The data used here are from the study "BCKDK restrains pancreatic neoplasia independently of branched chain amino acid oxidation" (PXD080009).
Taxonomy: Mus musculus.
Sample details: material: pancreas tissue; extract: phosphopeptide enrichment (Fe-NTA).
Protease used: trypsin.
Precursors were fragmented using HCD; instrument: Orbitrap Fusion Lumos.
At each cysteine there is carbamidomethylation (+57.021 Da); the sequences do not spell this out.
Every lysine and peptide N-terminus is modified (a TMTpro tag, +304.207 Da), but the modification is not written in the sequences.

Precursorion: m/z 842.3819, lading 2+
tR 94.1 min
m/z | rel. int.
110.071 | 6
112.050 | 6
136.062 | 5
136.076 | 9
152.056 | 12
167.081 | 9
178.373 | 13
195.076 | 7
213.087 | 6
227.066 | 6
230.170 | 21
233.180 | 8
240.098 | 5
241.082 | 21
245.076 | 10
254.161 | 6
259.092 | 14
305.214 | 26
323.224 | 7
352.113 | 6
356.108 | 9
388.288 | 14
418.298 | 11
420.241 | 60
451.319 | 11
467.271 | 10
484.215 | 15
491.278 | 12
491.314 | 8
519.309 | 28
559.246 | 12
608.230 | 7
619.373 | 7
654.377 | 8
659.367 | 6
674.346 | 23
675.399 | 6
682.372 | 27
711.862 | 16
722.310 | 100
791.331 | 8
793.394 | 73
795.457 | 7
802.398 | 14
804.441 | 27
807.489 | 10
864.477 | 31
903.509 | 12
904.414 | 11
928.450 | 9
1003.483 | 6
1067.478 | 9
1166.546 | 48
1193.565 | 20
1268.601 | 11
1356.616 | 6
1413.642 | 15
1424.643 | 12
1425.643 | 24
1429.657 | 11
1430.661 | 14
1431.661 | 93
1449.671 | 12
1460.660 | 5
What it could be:
#1 DVYLS[Phospho]PRDDGY, 99%
Mods: phosphorylation on S5 | Formula: C65[13C]7H108N15[15N]2O27P | Theoretical neutral mass: 1682.7514 Da | Explained intensity: 47% | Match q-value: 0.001 | Cleavage: one end was not made by the enzyme | Order taken from the database: P6-Y11
Peaks accounted for: y6 = 722.310, b1 +D = 420.241, b2 +V = 519.309, b3 +Y = 682.372, b4 +L = 795.457, y5-NH3 = 608.230, y7-H3PO4 = 791.331, y8-H3PO4 = 904.414, y9-H3PO4 = 1067.478, y10-H3PO4 = 1166.546, b5-H3PO4 = 864.477, b9-H3PO4^2 = 674.346, a2 = 491.314, a3 = 654.377, parent-H3PO4^2 = 793.394, internal-PR = 254.161, internal-PRDD = 484.215, Imm-Y = 136.076, intact tag = 305.214